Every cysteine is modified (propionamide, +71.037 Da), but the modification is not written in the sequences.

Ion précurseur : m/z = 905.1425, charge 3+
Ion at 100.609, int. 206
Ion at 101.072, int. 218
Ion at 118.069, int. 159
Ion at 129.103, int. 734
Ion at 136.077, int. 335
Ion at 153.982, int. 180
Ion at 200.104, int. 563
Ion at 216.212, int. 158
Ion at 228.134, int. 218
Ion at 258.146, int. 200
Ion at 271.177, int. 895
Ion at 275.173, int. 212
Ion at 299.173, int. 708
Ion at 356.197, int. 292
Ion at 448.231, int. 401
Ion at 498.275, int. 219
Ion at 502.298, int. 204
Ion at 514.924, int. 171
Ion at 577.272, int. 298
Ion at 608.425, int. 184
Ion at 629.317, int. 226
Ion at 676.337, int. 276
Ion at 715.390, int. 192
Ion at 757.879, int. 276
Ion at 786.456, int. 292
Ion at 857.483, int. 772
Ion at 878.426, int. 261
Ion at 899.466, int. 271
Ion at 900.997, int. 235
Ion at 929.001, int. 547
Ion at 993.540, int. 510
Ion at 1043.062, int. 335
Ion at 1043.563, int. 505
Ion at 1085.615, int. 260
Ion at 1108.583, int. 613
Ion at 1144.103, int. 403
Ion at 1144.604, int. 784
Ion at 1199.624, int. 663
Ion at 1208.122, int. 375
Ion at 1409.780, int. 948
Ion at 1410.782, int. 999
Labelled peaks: imm(Q) (101.072) | y_1-H2O (129.103) | b_3 (200.104) | internal-VQ (228.134) | y_2-NH3 (258.146) | a_4 (271.177) | y_2 (275.173) | b_4 (299.173) | internal-QVQ (356.197) | b_6 (498.275) | y_4 (502.298) | b_7 (629.317) | b_16 2+ (757.879) | y_7 (786.456) | y_8 (857.483) | precursor-NH3 3+ (899.466) | y_18 2+ (929.001) | y_19 2+ (993.540) | y_20 2+ (1043.062) | y_20 2+ isotope (1043.563) | y_21 2+ (1108.583) | y_22 2+ (1144.103) | y_22 2+ isotope (1144.604) | y_11 (1199.624) | y_23 2+ (1208.122) | y_13 (1409.780) | y_13 isotope (1410.782)
Top hit: AAGVQAMVEGPGHVPLDQVAANVQVQK
ID confidence: 0.99
Monoisotopic mass: 2712.4017 Da | Precursor error: +1.4 ppm | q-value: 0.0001 | From protein: Phosphomethylpyrimidine synthase (thiC, A0A1M6JLY2) | Precursor neutral mass: 2712.406 Da

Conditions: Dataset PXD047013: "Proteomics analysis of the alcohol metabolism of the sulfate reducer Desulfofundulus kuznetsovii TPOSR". Species: Desulfofundulus sp. TPOSR. Conditions of this sample: strain: TPOSR (DSM 110707); genome: GCF_011393055.1; material: cells; treatment: lactate (20 mM) as electron donor; time: mid-exponential phase. Digestion was done with trypsin. Instrument = Orbitrap Exploris 480; fragmentation = HCD.